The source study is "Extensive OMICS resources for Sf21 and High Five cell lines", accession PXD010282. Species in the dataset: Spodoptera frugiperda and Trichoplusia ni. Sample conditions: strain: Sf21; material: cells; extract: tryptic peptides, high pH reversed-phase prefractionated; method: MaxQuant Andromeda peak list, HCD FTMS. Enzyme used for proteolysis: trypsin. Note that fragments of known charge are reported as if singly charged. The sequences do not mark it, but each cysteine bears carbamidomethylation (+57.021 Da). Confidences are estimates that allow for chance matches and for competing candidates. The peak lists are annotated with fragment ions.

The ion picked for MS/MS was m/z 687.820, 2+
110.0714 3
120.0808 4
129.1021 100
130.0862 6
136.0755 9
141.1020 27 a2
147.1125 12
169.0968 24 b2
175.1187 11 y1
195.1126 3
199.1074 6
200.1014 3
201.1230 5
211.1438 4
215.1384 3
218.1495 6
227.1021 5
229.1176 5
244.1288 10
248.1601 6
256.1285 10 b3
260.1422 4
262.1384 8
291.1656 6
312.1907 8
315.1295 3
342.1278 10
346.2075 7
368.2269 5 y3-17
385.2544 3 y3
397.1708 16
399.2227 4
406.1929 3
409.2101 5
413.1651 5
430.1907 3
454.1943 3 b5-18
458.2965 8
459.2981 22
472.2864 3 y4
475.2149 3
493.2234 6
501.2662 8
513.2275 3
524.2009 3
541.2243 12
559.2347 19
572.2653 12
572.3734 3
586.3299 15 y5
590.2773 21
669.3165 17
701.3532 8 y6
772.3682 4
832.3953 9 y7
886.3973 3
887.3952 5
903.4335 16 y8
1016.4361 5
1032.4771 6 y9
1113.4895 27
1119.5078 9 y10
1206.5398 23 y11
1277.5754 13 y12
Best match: PASSEAMDNSPIR (prob. 0.99)
Chemical formula: C55H91N17O22S | Calculated mass: 1373.6245 Da | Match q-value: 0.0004 | Protein: Caprin homolog (LOC118282058, A0A9R0F486) | Position in protein: 12-24 | Protein's organism: Spodoptera frugiperda